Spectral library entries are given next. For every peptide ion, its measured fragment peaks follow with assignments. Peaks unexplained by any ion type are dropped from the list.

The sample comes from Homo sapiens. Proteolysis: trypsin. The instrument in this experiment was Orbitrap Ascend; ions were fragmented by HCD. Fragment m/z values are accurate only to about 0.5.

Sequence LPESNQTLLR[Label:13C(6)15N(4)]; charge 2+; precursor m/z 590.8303
183.10|17 a2
211.10|8 b2
340.27|19 b3
399.18|10 a4
411.29|14 y3
512.31|22 y4
534.31|100 y9(2+)
640.50|9 y5
754.59|9 y6
823.59|7 y7-H2O
841.57|62 y7
970.59|74 y8
1067.61|32 y9
Chance of being right: 99%

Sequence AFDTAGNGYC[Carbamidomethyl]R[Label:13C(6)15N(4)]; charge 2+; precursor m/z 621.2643
136.20|4 Imm-Y
185.18|8 y1
191.15|54 a2
219.13|23 b2
334.13|15 b3
345.11|15 y2
417.17|9 b4-H2O
435.18|6 b4
506.34|3 b5
508.25|11 y3
565.26|27 y4
662.30|4 y5-NH3
679.39|21 y5
736.40|100 y6
737.38|3 y6 13C
790.38|6 y7-NH3
807.39|68 y7
808.37|5 y7 13C
890.46|8 y8-H2O
908.48|54 y8
909.48|3 y8 13C
1005.46|10 y9-H2O
1006.29|4 y9-H2O 13C
1023.50|86 y9
1024.42|4 y9 13C
Chance of being right: 99%

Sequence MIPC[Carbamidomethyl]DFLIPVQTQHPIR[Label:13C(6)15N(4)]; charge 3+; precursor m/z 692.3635
217.14|28 a2
245.14|3 b2
395.27|13 y3
445.29|4 y7(2+)
532.38|10 y4
543.34|36 y9(2+)
599.96|7 y10(2+)
605.31|14 y15-H2O(3+) or y15-NH3(3+)
611.07|25 y15(3+)
660.48|6 y5
708.43|2 b12(2+)
746.42|22 b6-H2O
747.46|2 b6-H2O 13C
761.52|17 y6
787.71|3 y13(2+)
867.67|2 y14(2+)
889.58|22 y7 or b15(2+)
916.11|8 y15(2+)
988.62|8 y8
1067.66|5 y9-H2O
1068.71|2 y9-H2O 13C
1085.63|100 y9
1086.63|5 y9 13C
1198.71|13 y10
1311.79|3 y11
Chance of being right: 99%

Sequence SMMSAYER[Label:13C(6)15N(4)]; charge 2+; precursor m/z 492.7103
136.09|13 Imm-Y
185.13|17 y1
191.04|36 a2
201.08|5 b2-H2O
219.04|10 b2
296.20|6 y2-H2O
314.17|5 y2
350.06|4 b3
477.29|7 y3
508.22|10 b5
548.30|21 y4
549.27|5 y4 13C
617.30|5 y5-H2O
635.36|75 y5
636.30|4 y5 13C
766.43|100 y6
Chance of being right: 99%